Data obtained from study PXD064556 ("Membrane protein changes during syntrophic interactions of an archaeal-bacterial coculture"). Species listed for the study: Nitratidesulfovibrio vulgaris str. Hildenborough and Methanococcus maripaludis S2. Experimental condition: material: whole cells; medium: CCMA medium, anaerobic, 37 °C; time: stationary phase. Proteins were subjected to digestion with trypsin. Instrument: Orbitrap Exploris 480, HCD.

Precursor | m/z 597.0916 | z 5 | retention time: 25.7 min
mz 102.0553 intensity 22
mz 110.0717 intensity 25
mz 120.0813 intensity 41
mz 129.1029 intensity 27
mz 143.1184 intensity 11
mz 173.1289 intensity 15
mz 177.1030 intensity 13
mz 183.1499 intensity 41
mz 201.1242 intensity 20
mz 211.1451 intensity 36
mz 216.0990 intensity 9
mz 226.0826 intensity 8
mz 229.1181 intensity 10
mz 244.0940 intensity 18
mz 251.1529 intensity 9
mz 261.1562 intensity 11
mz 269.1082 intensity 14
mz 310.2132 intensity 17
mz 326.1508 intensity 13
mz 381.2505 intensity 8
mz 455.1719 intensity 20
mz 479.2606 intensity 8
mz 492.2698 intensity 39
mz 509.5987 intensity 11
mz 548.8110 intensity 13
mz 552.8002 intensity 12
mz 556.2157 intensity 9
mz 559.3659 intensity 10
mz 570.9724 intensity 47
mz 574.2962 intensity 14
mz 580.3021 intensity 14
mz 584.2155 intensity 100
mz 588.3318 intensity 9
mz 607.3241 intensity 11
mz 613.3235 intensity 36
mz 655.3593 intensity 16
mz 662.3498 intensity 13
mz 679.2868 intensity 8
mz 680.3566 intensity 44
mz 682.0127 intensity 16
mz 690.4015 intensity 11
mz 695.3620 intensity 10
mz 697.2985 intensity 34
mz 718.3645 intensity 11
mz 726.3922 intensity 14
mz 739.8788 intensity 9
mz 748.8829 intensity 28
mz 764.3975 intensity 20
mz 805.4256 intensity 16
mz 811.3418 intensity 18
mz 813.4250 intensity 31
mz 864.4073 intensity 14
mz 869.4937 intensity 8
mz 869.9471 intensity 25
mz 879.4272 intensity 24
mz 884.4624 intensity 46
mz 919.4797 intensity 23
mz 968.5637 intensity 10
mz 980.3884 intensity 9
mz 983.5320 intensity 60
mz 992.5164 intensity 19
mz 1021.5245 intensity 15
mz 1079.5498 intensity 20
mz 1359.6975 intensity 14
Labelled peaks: 261.1562 = y2; 559.3659 = y5; 690.4015 = y6; 1359.6975 = y12; 680.3566 = y12(2+); 748.8829 = y13(2+); 805.4256 = y14(2+); 869.9471 = y15(2+); 580.3021 = y15(3+); 919.4797 = y16(2+); 613.3235 = y16(3+); 662.3498 = y17(3+); 1021.5245 = y18(2+); 269.1082 = b2; 455.1719 = b4; 584.2155 = b5; 697.2985 = b6; 811.3418 = b7; 129.1029 = y1-H2O; 739.8788 = y13-H2O(2+); 679.2868 = b6-H2O; 980.3884 = b9-NH3; 201.1242 = int(VE-CO); 216.0990 = int(NE-CO); 226.0826 = int(NE-H2O); 229.1181 = int(VE); 244.0940 = int(NE); 251.1529 = int(IH); 479.2606 = int(VEIH); 102.0553 = Imm-E; 110.0717 = Imm-H; 120.0813 = Imm-F
Top hit: HMADEINEGFVEIHPEDAEKMGIKNK
How sure: firm
Competing matches: n/a
Modifications: none
Formula: C128H201N35O43S2
Precursor mass error: +5.3 ppm
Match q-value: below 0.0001
From protein: F420-dependent formate dehydrogenase 1 subunit alpha (fdhA1, Q6LXQ1)
Location: 584-609